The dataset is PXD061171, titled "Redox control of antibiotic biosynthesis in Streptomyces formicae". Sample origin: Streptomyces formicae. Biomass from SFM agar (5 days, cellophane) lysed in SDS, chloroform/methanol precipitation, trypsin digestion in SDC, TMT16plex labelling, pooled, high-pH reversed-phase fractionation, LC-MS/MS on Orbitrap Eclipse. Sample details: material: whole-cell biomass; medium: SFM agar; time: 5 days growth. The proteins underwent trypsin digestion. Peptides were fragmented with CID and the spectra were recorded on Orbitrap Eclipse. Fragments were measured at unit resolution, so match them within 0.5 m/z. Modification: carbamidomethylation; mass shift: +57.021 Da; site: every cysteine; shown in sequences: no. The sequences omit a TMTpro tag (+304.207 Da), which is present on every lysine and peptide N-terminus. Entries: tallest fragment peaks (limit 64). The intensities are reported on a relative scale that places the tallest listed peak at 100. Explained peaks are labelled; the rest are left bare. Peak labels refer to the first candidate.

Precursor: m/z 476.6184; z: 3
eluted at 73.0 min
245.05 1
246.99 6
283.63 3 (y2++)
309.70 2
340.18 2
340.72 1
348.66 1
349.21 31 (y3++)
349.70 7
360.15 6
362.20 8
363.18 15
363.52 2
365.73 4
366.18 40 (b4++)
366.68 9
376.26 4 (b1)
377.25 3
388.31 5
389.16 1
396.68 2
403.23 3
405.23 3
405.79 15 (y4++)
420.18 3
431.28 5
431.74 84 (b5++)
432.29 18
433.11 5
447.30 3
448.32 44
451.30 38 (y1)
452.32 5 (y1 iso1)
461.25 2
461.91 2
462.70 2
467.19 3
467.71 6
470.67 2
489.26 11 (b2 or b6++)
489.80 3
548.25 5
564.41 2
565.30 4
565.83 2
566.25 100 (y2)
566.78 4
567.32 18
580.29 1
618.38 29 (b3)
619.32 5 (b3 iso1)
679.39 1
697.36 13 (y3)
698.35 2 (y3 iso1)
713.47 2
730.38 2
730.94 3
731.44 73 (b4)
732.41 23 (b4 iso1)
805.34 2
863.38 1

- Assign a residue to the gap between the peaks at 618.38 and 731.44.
  Between the peaks lies a gap of 113.06, matching leucine or isoleucine (L/I), for which the residue mass is 113.08.

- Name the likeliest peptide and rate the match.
  AIELMDK (confidence 0.99)

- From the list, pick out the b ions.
  b1, b3, b4 and b5.

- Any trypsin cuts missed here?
  No.

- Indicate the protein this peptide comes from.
  Oligopeptide transport system permease protein OppB (KY5_5214, A0A291QF49), residues 153 to 159 (not unique: other genes encoding it, 1).